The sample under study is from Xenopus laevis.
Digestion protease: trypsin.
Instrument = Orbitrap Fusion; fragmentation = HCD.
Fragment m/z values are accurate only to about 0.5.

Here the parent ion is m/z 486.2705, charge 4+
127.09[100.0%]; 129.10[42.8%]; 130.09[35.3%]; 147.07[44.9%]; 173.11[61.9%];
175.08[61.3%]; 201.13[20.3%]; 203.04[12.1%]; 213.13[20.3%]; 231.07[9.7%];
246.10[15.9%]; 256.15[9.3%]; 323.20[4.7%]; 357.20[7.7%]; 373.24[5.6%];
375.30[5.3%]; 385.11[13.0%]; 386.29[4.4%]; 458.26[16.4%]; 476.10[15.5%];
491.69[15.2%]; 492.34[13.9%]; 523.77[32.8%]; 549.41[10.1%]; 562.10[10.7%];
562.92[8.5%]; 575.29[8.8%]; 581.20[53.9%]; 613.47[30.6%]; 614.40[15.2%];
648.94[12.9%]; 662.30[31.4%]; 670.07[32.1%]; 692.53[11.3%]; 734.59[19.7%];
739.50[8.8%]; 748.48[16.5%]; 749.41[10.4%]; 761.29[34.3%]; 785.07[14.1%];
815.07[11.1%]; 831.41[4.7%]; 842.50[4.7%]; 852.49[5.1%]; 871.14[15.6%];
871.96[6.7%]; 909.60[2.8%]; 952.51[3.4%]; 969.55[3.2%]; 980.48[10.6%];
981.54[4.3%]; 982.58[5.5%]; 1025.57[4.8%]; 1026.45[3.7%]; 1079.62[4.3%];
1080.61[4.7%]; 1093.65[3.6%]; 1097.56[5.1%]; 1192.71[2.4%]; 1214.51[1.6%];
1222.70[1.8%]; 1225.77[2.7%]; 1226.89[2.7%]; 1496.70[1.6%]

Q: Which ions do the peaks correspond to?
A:
129.10  y1-H2O
147.07  y1
173.11  a2
201.13  b2
203.04  y3^2+
373.24  a4
613.47  y12^2+
648.94  y13^2+
692.53  y14^2+
815.07  y17^2+
831.41  y8
1025.57  y10
1026.45  y10 M+1
1093.65  b12-H2O
1225.77  y12

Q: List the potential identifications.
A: SILSSASATVGHGISAVKEK (confidence 99%)

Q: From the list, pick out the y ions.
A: y1, y3, y8, y10, y12, y13, y14 and y17.

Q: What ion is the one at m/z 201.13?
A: m/z 201.13 represents b2, namely the first 2 residues (SI), charge 1+.